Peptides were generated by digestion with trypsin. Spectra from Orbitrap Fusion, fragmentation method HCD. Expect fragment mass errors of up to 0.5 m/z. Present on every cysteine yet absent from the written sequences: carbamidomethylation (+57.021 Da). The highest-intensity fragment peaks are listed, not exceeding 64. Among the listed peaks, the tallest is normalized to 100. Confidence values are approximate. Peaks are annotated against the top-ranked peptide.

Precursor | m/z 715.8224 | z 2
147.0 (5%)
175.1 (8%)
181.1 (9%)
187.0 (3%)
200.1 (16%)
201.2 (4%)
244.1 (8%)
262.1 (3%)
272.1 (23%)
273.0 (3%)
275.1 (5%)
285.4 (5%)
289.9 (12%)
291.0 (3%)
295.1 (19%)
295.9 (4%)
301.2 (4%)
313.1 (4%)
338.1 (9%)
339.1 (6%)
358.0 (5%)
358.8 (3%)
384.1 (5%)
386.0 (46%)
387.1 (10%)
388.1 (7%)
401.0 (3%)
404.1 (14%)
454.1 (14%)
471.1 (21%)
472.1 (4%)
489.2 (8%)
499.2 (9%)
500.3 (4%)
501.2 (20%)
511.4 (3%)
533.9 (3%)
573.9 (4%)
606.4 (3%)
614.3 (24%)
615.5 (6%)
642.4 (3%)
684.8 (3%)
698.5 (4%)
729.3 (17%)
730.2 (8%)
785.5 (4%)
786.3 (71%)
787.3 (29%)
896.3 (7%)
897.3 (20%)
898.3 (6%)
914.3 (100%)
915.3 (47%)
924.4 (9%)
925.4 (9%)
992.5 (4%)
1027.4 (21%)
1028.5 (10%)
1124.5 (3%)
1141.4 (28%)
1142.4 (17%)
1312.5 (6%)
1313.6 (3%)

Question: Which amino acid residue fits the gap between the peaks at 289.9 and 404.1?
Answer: Gap of 114.2 observed, consistent with residue mass 114.0 for asparagine (N).

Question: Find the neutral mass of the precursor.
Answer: 1429.630 Da, calculated as (m/z − 1.00728) × 2.

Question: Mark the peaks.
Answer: y1+ +R (175.1), y2+ +Y (338.1), y3+ +Y (501.2), y4+ +I (614.3), y5+ +D (729.3), y6+ +G (786.3), y7+ +Q (914.3), y8+ +I (1027.4), y9+ +N (1141.4), b2+ +EC (289.9), b3+ +N (404.1), y7-H2O+ (896.3), y7-NH3+ (897.3), y9-NH3+ (1124.5), b2-H2O+ (272.1), b3-H2O+ (386.0), b4-H2O+ (499.2), a2+ (262.1), a4+ (489.2), y5+ isotope (730.2), y6+ isotope (787.3), y7-NH3+ isotope (898.3), y7+ isotope (915.3), y8+ isotope (1028.5), y9+ isotope (1142.4)

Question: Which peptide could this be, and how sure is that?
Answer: ECNIQGDIYYR
P(correct): 99%

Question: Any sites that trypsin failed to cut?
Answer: It has none.